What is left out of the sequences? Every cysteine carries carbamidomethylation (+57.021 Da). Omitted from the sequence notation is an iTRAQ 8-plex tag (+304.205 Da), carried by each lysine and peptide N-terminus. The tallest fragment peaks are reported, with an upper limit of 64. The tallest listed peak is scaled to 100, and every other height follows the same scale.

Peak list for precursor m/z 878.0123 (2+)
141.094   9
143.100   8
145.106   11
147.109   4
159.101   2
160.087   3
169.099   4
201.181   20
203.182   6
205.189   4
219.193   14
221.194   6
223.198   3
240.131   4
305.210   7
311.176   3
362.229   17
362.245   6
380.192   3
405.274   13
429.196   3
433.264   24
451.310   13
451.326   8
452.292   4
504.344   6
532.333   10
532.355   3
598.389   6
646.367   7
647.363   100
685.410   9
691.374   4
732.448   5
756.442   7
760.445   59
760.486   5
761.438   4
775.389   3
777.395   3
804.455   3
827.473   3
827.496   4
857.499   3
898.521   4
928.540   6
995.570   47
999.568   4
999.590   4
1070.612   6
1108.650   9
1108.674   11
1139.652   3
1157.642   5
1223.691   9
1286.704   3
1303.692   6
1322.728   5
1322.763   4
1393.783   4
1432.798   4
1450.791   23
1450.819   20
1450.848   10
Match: GAVDIPAAASFK
Probability correct: 99%
Chemical formula: C66[13C]14H131N19[15N]2O22 | Matched intensity: 62% | Bond coverage: 11 of 11 | Neutral mass: 1754.010 Da
Identified fragments: 240.13 [int(PAA)], 305.21 [intact tag], 362.23 [b_1], 405.27 [a_2], 433.26 [b_2], 451.31 [y_1], 504.34 [a_3], 532.33 [b_3], 598.39 [y_2], 647.36 [b_4], 685.41 [y_3], 732.45 [a_5], 756.44 [y_4], 760.45 [b_5], 827.50 [y_5], 857.50 [b_6], 898.52 [y_6], 928.54 [b_7], 995.57 [y_7], 999.57 [b_8], 1070.61 [b_9], 1108.67 [y_8], 1139.65 [b_10-18], 1157.64 [b_10], 1223.69 [y_9], 1286.70 [b_11-18], 1322.76 [y_10], 1393.78 [y_11]

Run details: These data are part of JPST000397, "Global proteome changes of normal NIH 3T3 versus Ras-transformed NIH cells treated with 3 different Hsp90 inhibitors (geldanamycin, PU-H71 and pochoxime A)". The sample derives from Mus musculus. Recorded for this sample: material: cultured fibroblast cells; time: 24 h treatment; medium: DMEM with 10% fetal bovine serum; mixed in run: normal NIH-3T3 and Ras-transformed NIH-3T3 cells treated with vehicle (DMSO), geldanamycin, PU-H71 or pochoxime A. Enzymatic digestion was performed using trypsin. The mass spectrometer used for acquisition was TripleTOF 5600.